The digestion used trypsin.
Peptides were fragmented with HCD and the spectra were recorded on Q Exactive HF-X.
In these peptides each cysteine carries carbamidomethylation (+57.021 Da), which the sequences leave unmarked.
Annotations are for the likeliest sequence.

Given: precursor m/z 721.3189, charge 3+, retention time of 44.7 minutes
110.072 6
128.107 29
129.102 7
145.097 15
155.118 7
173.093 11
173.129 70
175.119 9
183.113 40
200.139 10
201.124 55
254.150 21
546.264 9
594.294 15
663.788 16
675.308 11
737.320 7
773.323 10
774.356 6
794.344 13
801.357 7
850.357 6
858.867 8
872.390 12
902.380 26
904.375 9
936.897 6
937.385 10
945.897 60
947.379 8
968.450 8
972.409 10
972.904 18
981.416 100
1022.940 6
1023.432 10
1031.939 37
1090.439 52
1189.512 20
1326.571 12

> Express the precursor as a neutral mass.
2160.935 Da, calculated as (m/z − 1.00728) × 3.

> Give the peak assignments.
175.119 = y1, 546.264 = y4, 675.308 = y5, 904.375 = y7, 1090.439 = y9, 1189.512 = y10, 1326.571 = y11, 663.788 = y11^2+, 737.320 = y12^2+, 794.344 = y13^2+, 858.867 = y14^2+, 902.380 = y15^2+, 945.897 = y16^2+, 981.416 = y17^2+, 1031.939 = y18^2+, 201.124 = b2, 850.357 = y14-17^2+, 936.897 = y16-18^2+, 937.385 = y16-17^2+, 972.409 = y17-18^2+, 972.904 = y17-17^2+, 1022.940 = y18-18^2+, 1023.432 = y18-17^2+, 183.113 = b2-18, 254.150 = b3-18, 173.129 = a2, 145.097 = int. TA-28, 173.093 = int. TA, 110.072 = imm. H

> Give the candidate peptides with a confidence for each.
VTASSENFHVGENDENQER (99%)

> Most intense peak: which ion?
At m/z 981.416: y17^2+, corresponding to the last 17 residues (ASSENFHVGENDENQER), charge 2+.

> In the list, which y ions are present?
y1, y4, y5, y7, y9, y10, y11, y12, y13, y14, y15, y16, y17 and y18.